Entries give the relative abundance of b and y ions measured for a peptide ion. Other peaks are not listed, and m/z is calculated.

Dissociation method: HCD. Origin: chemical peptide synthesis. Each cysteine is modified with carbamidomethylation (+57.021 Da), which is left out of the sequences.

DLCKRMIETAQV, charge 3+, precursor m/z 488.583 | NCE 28
<pre>
118.086; 94 <y(1)>
229.118; 100 <b(2)>
246.145; 6 <y(2)>
389.149; 4 <b(3)>
459.238; 7 <b(7)^2+>
523.760; 11 <b(8)^2+>
574.284; 38 <b(9)^2+>
609.802; 80 <b(10)^2+>
618.315; 87 <y(10)^2+>
660.356; 5 <y(6)>
673.345; 12 <b(5)>
673.831; 41 <b(11)^2+>
917.470; 6 <b(7)>
1218.597; 5 <b(10)>
</pre>

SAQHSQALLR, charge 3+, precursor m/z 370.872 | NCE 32
<pre>
159.076; 31 <b(2)>
175.119; 100 <y(1)>
212.601; 4 <b(4)^2+>
287.135; 7 <b(3)>
288.203; 47 <y(2)>
401.287; 40 <y(3)>
412.741; 12 <y(7)^2+>
424.194; 9 <b(4)>
472.324; 56 <y(4)>
511.226; 5 <b(5)>
600.383; 17 <y(5)>
639.284; 6 <b(6)>
687.415; 53 <y(6)>
710.322; 7 <b(7)>
824.474; 12 <y(7)>
</pre>

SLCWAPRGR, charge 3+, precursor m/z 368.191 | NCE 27
<pre>
175.119; 4 <y(1)>
201.123; 4 <b(2)>
232.140; 1 <y(2)>
243.151; 3 <y(4)^2+>
278.669; 7 <y(5)^2+>
361.154; 1 <b(3)>
371.709; 20 <y(6)^2+>
451.724; 100 <y(7)^2+>
485.294; 2 <y(4)>
508.266; 7 <y(8)^2+>
556.331; 2 <y(5)>
742.411; 1 <y(6)>
</pre>

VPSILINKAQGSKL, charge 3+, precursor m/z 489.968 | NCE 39
<pre>
132.102; 29 <y(1)>
197.128; 37 <b(2)>
260.197; 54 <y(2)>
266.658; 2 <y(5)^2+>
284.160; 17 <b(3)>
347.229; 11 <y(3)>
366.224; 7 <y(7)^2+>
397.245; 6 <b(4)>
404.250; 45 <y(4)>
423.246; 28 <y(8)^2+>
479.788; 36 <y(9)^2+>
510.329; 6 <b(5)>
532.309; 32 <y(5)>
536.330; 41 <y(10)^2+>
592.872; 10 <y(11)^2+>
603.346; 77 <y(6)>
636.388; 18 <y(12)^2+>
684.914; 2 <y(13)^2+>
731.441; 36 <y(7)>
845.484; 100 <y(8)>
958.568; 66 <y(9)>
1071.652; 31 <y(10)>
1184.736; 3 <y(11)>
1271.768; 5 <y(12)>
</pre>

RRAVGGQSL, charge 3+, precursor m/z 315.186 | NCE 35
<pre>
132.102; 48 <y(1)>
157.108; 17 <b(2)^2+>
192.627; 13 <b(3)^2+>
219.134; 15 <y(2)>
242.161; 5 <b(4)^2+>
270.672; 23 <b(5)^2+>
299.183; 100 <b(6)^2+>
363.212; 60 <b(7)^2+>
483.315; 3 <b(4)>
540.336; 9 <b(5)>
597.358; 35 <b(6)>
725.417; 10 <b(7)>
</pre>

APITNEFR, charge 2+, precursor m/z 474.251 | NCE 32
<pre>
169.097; 28 <b(2)>
175.119; 5 <y(1)>
282.181; 3 <b(3)>
322.187; 16 <y(2)>
333.664; 1 <y(5)^2+>
383.229; 1 <b(4)>
390.206; 1 <y(6)^2+>
438.732; 37 <y(7)^2+>
451.230; 3 <y(3)>
497.272; 1 <b(5)>
565.273; 17 <y(4)>
626.314; 1 <b(6)>
666.321; 100 <y(5)>
779.405; 53 <y(6)>
876.457; 8 <y(7)>
</pre>

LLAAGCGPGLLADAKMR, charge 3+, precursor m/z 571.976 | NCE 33
<pre>
175.119; 21 <y(1)>
227.175; 100 <b(2)>
253.149; 2 <y(4)^2+>
298.213; 25 <b(3)>
306.159; 13 <y(2)>
434.254; 8 <y(3)>
459.265; 3 <y(8)^2+>
487.776; 3 <y(9)^2+>
505.292; 40 <y(4)>
536.303; 45 <y(10)^2+>
564.813; 56 <y(11)^2+>
620.318; 28 <y(5)>
643.323; 3 <b(7)>
644.829; 17 <y(12)^2+>
673.339; 47 <y(13)^2+>
691.356; 82 <y(6)>
708.858; 28 <y(14)^2+>
744.377; 45 <y(15)^2+>
770.405; 3 <b(16)^2+>
797.397; 9 <b(9)>
800.919; 8 <y(16)^2+>
804.440; 81 <y(7)>
917.524; 25 <y(8)>
974.545; 17 <y(9)>
1071.598; 47 <y(10)>
1128.619; 42 <y(11)>
</pre>

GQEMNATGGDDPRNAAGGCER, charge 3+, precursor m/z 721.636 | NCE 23
<pre>
175.119; 1 <y(1)>
186.087; 23 <b(2)>
315.130; 19 <b(3)>
446.170; 5 <b(4)>
521.214; 1 <y(4)>
544.257; 100 <y(10)^2+>
560.213; 2 <b(5)>
578.235; 2 <y(5)>
601.770; 4 <y(11)^2+>
631.250; 8 <b(6)>
649.272; 2 <y(6)>
659.284; 2 <y(12)^2+>
687.794; 7 <y(13)^2+>
716.305; 54 <y(14)^2+>
732.298; 3 <b(7)>
757.818; 2 <b(15)^2+>
766.829; 48 <y(15)^2+>
789.320; 1 <b(8)>
793.337; 1 <b(16)^2+>
802.348; 25 <y(16)^2+>
834.352; 1 <y(8)>
850.358; 1 <b(18)^2+>
859.369; 40 <y(17)^2+>
924.889; 27 <y(18)^2+>
930.373; 1 <b(19)^2+>
989.411; 35 <y(19)^2+>
1076.395; 6 <b(11)>
1087.506; 3 <y(10)>
</pre>

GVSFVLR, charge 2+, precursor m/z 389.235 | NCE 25
<pre>
157.097; 21 <b(2)>
175.119; 4 <y(1)>
244.129; 4 <b(3)>
267.674; 1 <y(4)^2+>
288.203; 6 <y(2)>
311.190; 3 <y(5)^2+>
360.724; 1 <y(6)^2+>
387.271; 23 <y(3)>
391.198; 1 <b(4)>
490.266; 1 <b(5)>
534.340; 15 <y(4)>
603.350; 2 <b(6)>
621.372; 100 <y(5)>
</pre>